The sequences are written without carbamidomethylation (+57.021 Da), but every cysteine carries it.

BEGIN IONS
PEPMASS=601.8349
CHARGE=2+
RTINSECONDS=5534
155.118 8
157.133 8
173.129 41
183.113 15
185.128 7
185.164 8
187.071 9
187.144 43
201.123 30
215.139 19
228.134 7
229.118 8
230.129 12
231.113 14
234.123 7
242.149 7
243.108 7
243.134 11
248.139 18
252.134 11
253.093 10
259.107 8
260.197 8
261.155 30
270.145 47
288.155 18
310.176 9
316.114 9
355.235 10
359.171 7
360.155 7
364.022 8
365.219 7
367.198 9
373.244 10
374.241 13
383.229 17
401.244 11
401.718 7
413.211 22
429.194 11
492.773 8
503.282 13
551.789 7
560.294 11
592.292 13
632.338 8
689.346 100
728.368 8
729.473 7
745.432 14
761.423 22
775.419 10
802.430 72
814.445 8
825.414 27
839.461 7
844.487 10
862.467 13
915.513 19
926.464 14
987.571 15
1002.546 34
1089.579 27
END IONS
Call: LSSLLGEEINK [confident, 99%]
Formula: C52H91N13O19; Calculated monoisotopic mass: 1201.6554 Da; Error: -0.1 ppm; Intensity explained: 56%; Cleavages seen: 8 of 10; Source protein: M23ase beta-sheet core domain-containing protein (aq_1743, O67629); Location: 230-240; Protein's organism: Aquifex aeolicus
Annotated peaks: a2+ = 173.129, b2-H2O+ = 183.113, internal-GE = 187.071, b2+ = 201.123, internal-EI-CO = 215.139, internal-IN = 228.134, internal-EI = 243.134, y2+ = 261.155, b3-H2O+ = 270.145, b3+ = 288.155, internal-GEE = 316.114, a4+ = 373.244, y3+ = 374.241, b4-H2O+ = 383.229, b4+ = 401.244, y7++ = 401.718, internal-LGEE = 429.194, y9-H2O++ = 492.773, y4+ = 503.282, y6+ = 689.346, y7+ = 802.430, y8+ = 915.513, y9+ = 1002.546, y10+ = 1089.579

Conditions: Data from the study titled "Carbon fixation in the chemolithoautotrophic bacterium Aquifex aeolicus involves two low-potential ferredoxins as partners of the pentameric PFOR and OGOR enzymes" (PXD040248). Taxonomy: Aquifex aeolicus. The sample: strain: VF5; material: cells; medium: SME mineral medium with thiosulfate under H2/CO2; time: late exponential phase; extract: total protein extract (5% SDS), S-Trap digestion. Protease: trypsin. Run on Q Exactive, fragmented with HCD.